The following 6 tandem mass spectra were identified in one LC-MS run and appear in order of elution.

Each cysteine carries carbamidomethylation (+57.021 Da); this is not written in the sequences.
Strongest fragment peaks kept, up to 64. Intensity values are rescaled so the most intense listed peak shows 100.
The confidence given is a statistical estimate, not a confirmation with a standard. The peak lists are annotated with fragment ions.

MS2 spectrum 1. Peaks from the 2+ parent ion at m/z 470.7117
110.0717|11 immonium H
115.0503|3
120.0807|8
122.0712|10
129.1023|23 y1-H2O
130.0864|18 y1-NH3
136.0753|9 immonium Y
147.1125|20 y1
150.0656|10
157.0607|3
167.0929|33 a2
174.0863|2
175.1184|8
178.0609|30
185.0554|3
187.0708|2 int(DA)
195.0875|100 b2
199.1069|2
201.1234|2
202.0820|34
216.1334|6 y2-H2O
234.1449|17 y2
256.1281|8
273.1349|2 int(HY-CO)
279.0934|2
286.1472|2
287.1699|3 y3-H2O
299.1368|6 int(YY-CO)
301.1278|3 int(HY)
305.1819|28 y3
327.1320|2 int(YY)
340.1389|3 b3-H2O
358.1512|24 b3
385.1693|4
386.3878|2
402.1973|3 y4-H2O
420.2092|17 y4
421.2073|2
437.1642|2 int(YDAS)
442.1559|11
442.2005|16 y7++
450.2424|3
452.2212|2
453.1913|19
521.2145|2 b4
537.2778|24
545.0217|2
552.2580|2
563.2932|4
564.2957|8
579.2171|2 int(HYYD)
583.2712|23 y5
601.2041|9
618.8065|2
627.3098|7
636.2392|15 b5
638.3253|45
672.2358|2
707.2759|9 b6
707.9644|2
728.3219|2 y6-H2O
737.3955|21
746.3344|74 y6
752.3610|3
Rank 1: GHYYDASK
Match confidence: 99%
Runners-up: none close
Theoretical neutral mass: 939.4086 Da; Cleavages seen: 7 of 7; Residues the ladder does not order: none
Probable second peptide in the scan: SNVTSFQR/2 at m/z 469.74, with 175.1184: y1 | 202.0820: b2 | 450.2424: y3 | 537.2778: y4 | 638.3253: y5 | 737.3955: y6

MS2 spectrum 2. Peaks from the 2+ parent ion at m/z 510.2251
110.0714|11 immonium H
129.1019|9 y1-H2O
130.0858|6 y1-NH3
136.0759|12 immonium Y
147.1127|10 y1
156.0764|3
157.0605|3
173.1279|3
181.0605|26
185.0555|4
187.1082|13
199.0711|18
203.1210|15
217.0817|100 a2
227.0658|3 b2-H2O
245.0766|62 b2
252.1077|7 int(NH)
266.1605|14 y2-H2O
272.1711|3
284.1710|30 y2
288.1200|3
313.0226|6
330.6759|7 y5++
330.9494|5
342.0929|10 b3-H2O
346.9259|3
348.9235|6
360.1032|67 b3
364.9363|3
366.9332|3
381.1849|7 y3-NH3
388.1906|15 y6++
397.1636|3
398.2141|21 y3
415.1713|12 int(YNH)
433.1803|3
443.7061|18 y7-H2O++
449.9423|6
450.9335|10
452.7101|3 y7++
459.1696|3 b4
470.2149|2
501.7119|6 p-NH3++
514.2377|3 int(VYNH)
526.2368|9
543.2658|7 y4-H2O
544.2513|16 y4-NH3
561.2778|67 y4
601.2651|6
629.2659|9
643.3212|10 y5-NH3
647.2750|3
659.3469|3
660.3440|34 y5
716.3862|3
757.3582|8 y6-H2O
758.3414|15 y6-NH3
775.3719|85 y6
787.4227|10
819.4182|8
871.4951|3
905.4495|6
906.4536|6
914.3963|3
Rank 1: DEDVYNHK
Match confidence: 99%
Runners-up: none close
Theoretical neutral mass: 1018.4356 Da; Cleavages seen: 7 of 7; Residues the ladder does not order: none

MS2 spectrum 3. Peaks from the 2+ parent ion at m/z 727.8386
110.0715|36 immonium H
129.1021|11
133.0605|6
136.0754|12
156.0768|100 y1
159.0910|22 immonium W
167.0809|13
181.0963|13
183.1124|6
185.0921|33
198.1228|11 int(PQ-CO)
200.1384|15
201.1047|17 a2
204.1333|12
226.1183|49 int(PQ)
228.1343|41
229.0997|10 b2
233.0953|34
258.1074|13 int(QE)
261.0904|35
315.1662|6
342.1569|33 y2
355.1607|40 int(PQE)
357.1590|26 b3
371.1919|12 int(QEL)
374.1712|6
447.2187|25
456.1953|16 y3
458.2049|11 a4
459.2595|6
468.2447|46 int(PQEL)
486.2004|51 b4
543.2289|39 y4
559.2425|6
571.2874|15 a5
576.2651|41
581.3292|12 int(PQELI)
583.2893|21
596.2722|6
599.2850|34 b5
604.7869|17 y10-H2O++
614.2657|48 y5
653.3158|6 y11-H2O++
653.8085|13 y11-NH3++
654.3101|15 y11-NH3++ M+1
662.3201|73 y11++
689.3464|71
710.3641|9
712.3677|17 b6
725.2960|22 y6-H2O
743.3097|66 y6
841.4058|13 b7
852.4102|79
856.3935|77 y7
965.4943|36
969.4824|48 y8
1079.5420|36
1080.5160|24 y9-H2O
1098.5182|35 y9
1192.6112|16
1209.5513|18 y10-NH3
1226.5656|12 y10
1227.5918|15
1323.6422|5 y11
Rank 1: MPQELIEASNWH
Match confidence: 99%
Runners-up: none close
Theoretical neutral mass: 1453.6660 Da; Cleavages seen: 11 of 11; Residues the ladder does not order: none

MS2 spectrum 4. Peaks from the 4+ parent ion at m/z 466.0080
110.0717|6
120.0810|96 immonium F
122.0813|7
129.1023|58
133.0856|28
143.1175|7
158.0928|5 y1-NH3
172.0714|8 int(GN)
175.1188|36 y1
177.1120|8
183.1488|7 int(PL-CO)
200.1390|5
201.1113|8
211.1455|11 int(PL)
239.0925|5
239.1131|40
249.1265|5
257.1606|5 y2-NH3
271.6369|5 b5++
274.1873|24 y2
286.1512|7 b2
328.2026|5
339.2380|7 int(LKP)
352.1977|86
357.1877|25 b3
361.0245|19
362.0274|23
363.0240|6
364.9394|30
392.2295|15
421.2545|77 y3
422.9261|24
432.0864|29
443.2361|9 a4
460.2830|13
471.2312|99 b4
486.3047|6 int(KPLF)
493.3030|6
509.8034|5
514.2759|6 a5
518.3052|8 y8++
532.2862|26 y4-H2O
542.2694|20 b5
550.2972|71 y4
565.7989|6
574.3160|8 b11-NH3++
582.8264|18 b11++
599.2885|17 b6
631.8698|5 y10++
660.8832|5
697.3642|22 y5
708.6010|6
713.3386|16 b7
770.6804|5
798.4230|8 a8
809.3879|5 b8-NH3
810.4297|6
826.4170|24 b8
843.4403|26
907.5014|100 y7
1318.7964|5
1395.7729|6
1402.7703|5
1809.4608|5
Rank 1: REANAGNLKPLFEFVR
Match confidence: 99%
Runners-up: none close
Theoretical neutral mass: 1860.0006 Da; Cleavages seen: 13 of 15; Residues the ladder does not order: R1-E2, P10-L11

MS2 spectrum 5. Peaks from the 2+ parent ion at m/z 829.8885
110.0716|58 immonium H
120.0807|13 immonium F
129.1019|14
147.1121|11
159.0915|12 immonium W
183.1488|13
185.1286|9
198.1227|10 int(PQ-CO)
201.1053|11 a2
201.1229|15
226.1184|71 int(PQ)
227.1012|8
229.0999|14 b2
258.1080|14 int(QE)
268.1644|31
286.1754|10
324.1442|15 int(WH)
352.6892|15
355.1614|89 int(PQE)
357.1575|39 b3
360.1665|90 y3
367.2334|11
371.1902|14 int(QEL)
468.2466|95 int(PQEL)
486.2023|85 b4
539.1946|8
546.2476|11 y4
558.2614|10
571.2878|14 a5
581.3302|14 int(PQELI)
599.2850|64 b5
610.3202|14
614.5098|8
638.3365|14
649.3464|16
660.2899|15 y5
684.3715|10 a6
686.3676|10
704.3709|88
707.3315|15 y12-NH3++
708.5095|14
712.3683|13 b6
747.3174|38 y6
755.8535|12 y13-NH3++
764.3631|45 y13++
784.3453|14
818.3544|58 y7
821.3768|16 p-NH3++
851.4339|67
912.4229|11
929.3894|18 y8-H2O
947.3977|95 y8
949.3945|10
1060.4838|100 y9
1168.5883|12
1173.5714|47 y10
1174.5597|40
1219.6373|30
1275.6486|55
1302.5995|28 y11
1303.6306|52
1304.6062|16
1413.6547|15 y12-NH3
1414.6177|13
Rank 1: MPQELIEASNWHGF
Match confidence: 99%
Runners-up: none close
Theoretical neutral mass: 1657.7559 Da; Cleavages seen: 11 of 13; Residues the ladder does not order: H12-F14

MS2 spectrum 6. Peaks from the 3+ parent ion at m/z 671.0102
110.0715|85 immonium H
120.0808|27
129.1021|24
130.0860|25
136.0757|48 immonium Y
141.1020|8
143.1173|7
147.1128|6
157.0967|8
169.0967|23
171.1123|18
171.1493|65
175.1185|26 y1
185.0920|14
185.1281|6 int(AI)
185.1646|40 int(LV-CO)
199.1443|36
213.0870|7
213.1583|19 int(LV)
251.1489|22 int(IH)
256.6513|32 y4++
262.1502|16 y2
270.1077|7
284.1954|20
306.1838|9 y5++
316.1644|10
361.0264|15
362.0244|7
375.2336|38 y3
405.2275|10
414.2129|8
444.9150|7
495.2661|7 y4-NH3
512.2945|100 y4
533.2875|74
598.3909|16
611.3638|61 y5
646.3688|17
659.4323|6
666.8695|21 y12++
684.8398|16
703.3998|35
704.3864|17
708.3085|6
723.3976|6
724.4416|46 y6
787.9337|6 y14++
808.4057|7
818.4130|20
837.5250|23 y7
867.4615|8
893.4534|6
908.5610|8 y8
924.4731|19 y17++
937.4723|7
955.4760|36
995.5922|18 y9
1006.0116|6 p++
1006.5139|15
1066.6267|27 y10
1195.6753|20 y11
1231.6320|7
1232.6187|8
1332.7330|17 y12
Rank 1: YDGTEIHEASAILVHLSR
Match confidence: 99%
Runners-up: none close
Theoretical neutral mass: 2010.0171 Da; Cleavages seen: 14 of 17; Residues the ladder does not order: D2-T4, E5-I6

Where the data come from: The sample material stems from Homo sapiens. The method of fragmentation was HCD.